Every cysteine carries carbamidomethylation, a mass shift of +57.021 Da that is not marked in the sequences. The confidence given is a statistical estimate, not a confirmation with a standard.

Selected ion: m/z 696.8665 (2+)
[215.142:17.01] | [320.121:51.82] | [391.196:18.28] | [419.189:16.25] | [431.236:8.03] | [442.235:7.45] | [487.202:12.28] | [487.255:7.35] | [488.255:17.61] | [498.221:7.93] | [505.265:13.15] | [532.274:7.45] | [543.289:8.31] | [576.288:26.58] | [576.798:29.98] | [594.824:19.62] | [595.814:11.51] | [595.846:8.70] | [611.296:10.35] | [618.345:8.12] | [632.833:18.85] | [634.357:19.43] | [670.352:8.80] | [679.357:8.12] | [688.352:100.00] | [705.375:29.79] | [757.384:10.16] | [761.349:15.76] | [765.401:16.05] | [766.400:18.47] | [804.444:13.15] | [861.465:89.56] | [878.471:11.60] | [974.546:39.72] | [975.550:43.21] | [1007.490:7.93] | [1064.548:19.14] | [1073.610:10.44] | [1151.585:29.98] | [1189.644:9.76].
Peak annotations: y4 = 505.265; y5 = 618.345; y6 = 705.375; y7 = 804.444; y8 = 861.465; y8^2+ = 431.236; y9 = 974.546; y10 = 1073.610; y11^2+ = 594.824; b3 = 320.121; b4 = 419.189; b5 = 532.274; y4-18 = 487.255; b7-18 = 670.352; b8-18 = 757.384; a4 = 391.196; p-17^2+ = 688.352; y9 iso1 = 975.550
Sequences that fit:
1) GFDVLGVSLDDKK (confidence 99%)
Modified residues: none; Formula: C62H101N15O21; Monoisotopic mass: 1391.7296 Da; Precursor mass error: -8.0 ppm; Stretches of unproven order: G1-F2, D10-K13

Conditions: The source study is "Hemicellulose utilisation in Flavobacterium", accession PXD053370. The sample was prepared from Flavobacterium sp. F52. Recorded for this sample: strain: DSM2064 (UW101); material: whole cells; medium: minimal A medium with glucose. Digest: trypsin. The mass spectrometer was Orbitrap Fusion.